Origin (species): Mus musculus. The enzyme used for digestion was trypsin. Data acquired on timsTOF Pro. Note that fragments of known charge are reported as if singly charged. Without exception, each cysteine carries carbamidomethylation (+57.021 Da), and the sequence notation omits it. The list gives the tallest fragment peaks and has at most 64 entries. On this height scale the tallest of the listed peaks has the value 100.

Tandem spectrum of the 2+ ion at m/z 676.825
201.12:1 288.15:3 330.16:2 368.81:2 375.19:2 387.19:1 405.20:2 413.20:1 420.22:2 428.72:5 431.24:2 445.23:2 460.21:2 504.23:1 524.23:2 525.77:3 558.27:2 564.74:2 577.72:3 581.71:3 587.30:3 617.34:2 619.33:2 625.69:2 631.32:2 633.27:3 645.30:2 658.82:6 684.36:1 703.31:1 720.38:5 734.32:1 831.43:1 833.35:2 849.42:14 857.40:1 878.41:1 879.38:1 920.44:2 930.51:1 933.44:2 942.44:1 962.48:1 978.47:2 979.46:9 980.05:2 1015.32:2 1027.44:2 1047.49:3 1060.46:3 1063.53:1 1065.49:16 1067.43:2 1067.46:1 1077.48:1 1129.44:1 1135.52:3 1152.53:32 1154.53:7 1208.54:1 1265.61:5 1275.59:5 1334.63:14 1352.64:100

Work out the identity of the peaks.
405.20: y3, 619.33: y4, 720.38: y5, 849.42: y6, 978.47: y7, 1065.49: y8, 1152.53: y9, 1265.61: y10, 201.12: b2, 288.15: b3, 375.19: b4, 504.23: b5, 633.27: b6, 734.32: b7, 1077.48: b9, 387.19: y3-H2O, 1047.49: y8-H2O, 1135.52: y9-NH3, 1060.46: b9-NH3, 1352.64: p, 445.23: int(ETK(+86.04))

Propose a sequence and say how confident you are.
SLSSEETK(+86.04)EEK - 90%

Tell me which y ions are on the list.
y3, y4, y5, y6, y7, y8, y9 and y10.

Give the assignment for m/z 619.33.
The m/z 619.33 peak is y4, meaning the last 4 residues (KEEK), charge 1+.